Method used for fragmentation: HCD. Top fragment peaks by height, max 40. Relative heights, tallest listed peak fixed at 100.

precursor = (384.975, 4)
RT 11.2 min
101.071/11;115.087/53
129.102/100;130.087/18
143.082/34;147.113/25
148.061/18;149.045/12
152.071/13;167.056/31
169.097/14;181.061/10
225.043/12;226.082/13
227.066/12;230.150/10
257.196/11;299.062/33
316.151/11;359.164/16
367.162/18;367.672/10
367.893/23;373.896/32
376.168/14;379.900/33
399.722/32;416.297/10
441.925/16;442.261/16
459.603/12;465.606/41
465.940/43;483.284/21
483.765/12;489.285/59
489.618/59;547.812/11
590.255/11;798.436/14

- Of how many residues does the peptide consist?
  Length: 15 residues.

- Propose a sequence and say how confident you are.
    AAATKKPAPEKKPAE [0.99]

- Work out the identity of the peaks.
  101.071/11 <unknown>;115.087/53 <a2>
129.102/100 <unknown>;130.087/18 <unknown>
143.082/34 <b2>;147.113/25 <unknown>
148.061/18 <y1>;149.045/12 <unknown>
152.071/13 <unknown>;167.056/31 <unknown>
169.097/14 <unknown>;181.061/10 <unknown>
225.043/12 <unknown>;226.082/13 <unknown>
227.066/12 <unknown>;230.150/10 <unknown>
257.196/11 <unknown>;299.062/33 <unknown>
316.151/11 <y3>;359.164/16 <unknown>
367.162/18 <unknown>;367.672/10 <unknown>
367.893/23 <unknown>;373.896/32 <unknown>
376.168/14 <unknown>;379.900/33 <unknown>
399.722/32 <y7++>;416.297/10 <unknown>
441.925/16 <y12+++>;442.261/16 <y12+++ isotope>
459.603/12 <unknown>;465.606/41 <y13+++>
465.940/43 <y13+++ isotope>;483.284/21 <unknown>
483.765/12 <y9++>;489.285/59 <y14+++>
489.618/59 <y14+++ isotope>;547.812/11 <y10++>
590.255/11 <unknown>;798.436/14 <y7>